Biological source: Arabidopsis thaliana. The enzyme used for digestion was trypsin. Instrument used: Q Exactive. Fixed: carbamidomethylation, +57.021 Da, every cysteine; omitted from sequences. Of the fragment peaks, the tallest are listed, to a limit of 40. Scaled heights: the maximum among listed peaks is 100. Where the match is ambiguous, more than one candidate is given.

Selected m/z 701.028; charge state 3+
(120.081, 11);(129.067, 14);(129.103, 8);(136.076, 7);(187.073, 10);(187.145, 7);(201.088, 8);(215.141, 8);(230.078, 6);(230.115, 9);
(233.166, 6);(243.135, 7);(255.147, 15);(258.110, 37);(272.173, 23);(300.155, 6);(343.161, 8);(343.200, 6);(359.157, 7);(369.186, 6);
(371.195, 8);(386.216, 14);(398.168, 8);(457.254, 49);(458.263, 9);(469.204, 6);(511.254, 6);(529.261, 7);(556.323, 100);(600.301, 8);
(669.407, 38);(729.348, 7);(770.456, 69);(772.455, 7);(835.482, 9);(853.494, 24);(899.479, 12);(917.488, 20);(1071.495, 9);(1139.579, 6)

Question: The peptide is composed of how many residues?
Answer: Its length is 20 residues.

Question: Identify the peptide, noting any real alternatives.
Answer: AGELSAAEIDNLM(ox)TIVANPR, firm, 99%

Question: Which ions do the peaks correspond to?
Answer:
  129.067 b2
  187.073 internal-GE
  187.145 internal-TI-CO
  201.088 internal-AE
  215.141 internal-TI
  230.078 internal-DN
  230.115 a3
  243.135 internal-EL
  255.147 y2-NH3
  258.110 b3
  272.173 y2
  300.155 internal-GEL
  343.161 internal-IDN
  343.200 a4
  359.157 internal-SAAE
  369.186 y3-NH3
  371.195 b4
  386.216 y3
  457.254 y4
  511.254 b6-H2O
  529.261 b6
  556.323 y5
  600.301 b7
  669.407 y6
  729.348 b8
  770.456 y7
  853.494 y8-CH4SO
  899.479 y8-H2O
  917.488 y8
  1071.495 b11

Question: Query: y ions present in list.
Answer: y2, y3, y4, y5, y6, y7 and y8.

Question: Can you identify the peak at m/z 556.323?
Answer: That peak, m/z 556.323, is y5: the last 5 residues (VANPR), charge 1+.

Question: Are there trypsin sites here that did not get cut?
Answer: It has none.